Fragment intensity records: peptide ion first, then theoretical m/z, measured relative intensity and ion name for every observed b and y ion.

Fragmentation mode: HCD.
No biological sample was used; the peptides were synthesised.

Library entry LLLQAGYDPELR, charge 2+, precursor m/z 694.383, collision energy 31
175.12	341	y1
227.18	578	b2
288.20	124	y2
340.26	133	b3
396.70	2	y6 2+
417.25	11	y3
468.32	61	b4
514.30	999	y4
524.76	12	y9 2+
539.36	43	b5
581.30	44	y10 2+
629.33	88	y5
792.39	107	y6
849.41	389	y7
920.45	549	y8
1048.51	291	y9
1100.56	14	b10
1161.59	208	y10

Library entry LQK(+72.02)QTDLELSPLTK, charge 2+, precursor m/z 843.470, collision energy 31
147.11	619	y1
242.15	671	b2
248.16	231	y2
361.24	37	y3
442.27	606	b3
450.25	30	b7 2+
458.30	999	y4
545.33	790	y5
570.32	73	b4
658.41	173	y6
786.40	37	b6
787.46	382	y7
899.48	85	b7
900.54	308	y8
1015.57	285	y9
1116.61	329	y10
1141.61	56	b9
1228.64	53	b10
1244.67	247	y11
1444.79	420	y12
1572.85	15	y13

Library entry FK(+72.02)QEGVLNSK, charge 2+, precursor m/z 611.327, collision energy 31
147.11	143	y1
234.14	183	y2
331.66	6	b5 2+
348.19	999	y3
348.19	999	b2
437.74	2	y8 2+
437.74	2	b7 2+
461.27	314	y4
476.25	113	b3
537.79	148	y9 2+
560.34	37	y5
605.29	54	b4
617.36	305	y6
662.31	28	b5
746.40	281	y7
761.38	28	b6
874.46	541	y8
874.47	541	b7
1074.58	54	y9

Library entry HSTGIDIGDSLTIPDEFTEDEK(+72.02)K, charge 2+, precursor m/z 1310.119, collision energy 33
225.10	796	b2
347.23	698	y2
591.30	437	y4
611.28	577	b6
1097.50	295	y8
1309.58	999	y10

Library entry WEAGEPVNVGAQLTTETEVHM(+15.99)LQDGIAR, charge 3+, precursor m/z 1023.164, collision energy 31
175.12	316	y1
246.16	156	y2
266.15	13	y5 2+
316.13	765	b2
359.24	42	y3
387.17	306	b3
416.26	472	y4
444.19	117	b4
531.29	27	y5
573.23	737	b5
578.30	255	y10 2+
659.35	94	y6
670.28	95	b6
757.87	48	y13 2+
769.35	57	b7
858.91	141	y15 2+
883.39	50	b8
919.47	243	y8
979.49	233	y17 2+
982.46	154	b9
1043.52	527	y19 2+
1056.53	314	y9
1093.05	137	y20 2+
1148.53	31	b21 2+
1150.07	277	y21 2+
1155.59	16	y10
1238.58	14	b12
1248.13	999	y23 2+
1284.64	160	y11
1312.65	22	y24 2+
1326.62	123	b24 2+
1341.16	75	y25 2+
1376.68	237	y26 2+
1385.68	80	y12
1441.20	59	y27 2+
1447.19	51	b27 2+
1514.73	161	y13
1682.80	23	b16
1716.82	102	y15
1783.85	19	b17
1829.91	15	y16

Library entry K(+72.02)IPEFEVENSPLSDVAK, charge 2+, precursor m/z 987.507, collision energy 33
147.11	799	y1
314.21	373	b2
729.41	734	y7
816.45	220	y8
830.91	277	y15 2+
930.49	368	y9
1059.53	420	y10
1158.60	354	y11
1434.71	434	y13
1563.75	269	y14
1660.81	999	y15

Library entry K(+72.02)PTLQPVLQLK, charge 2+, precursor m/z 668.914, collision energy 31
147.11	554	y1
260.20	228	y2
298.18	357	b2
320.69	13	b5 2+
369.21	367	b6 2+
388.26	79	y3
399.22	287	b3
418.75	68	b7 2+
475.29	37	b8 2+
501.34	112	y4
512.31	128	b4
539.32	154	b9 2+
568.86	244	y10 2+
640.37	999	b5
697.46	655	y6
737.42	9	b6
825.52	84	y7
836.49	46	b7
938.60	162	y8
949.57	67	b8
1039.65	158	y9
1077.63	51	b9
1136.70	158	y10

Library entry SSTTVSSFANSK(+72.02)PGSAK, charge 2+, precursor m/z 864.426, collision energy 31
147.11	78	y1
175.07	95	b2
218.15	52	y2
276.12	45	b3
305.18	27	y3
362.20	105	y4
377.17	99	b4
459.26	999	y5
563.27	22	b6
626.81	19	y12 2+
659.37	95	y6
676.35	4	y13 2+
712.34	19	b14 2+
746.40	150	y7
791.37	13	b16 2+
860.45	115	y8
931.48	265	y9
1069.48	29	b11
1078.55	97	y10
1165.58	141	y11
1252.62	383	y12
1351.69	64	y13
1366.65	6	b13
1452.73	8	y14

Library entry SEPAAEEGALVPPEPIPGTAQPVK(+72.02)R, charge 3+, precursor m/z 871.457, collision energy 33
175.12	287	y1
513.29	463	y9 2+
571.36	288	y4
699.41	99	y5
714.29	33	b7
731.41	46	y13 2+
770.45	98	y6
779.93	965	y14 2+
842.35	139	b9
871.50	48	y7
928.52	90	y8
955.44	106	b10
1025.57	999	y9
1054.51	114	b11
1235.71	223	y11
1364.75	35	y12
1461.81	55	y13
1558.86	54	y14